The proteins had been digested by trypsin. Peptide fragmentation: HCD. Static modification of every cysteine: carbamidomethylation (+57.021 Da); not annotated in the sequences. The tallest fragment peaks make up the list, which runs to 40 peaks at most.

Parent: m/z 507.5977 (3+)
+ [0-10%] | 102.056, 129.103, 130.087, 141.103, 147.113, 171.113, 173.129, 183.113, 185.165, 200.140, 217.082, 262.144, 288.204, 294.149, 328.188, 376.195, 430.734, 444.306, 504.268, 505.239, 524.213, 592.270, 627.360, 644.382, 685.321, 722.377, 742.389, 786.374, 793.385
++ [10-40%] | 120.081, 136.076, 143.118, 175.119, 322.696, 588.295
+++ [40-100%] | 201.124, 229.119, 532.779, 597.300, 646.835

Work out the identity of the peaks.
175.119 [y1 +R] | 444.306 [y3 +IR] | 644.382 [y5 +AE] | 322.696 [y5 2+] | 430.734 [y7 2+ +TD] | 504.268 [y8 2+ +F] | 532.779 [y9 2+ +G] | 597.300 [y10 2+ +E] | 646.835 [y11 2+ +V] | 229.119 [b2 +DL] | 328.188 [b3 +V] | 627.360 [y5-NH3] | 742.389 [y6-NH3] | 588.295 [y10-H2O 2+] | 201.124 [a2] | 217.082 [int(TD)] | 102.056 [imm(E)] | 120.081 [imm(F)]

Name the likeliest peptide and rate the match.
#1 DLVEGFTDAEIRR, probability 99%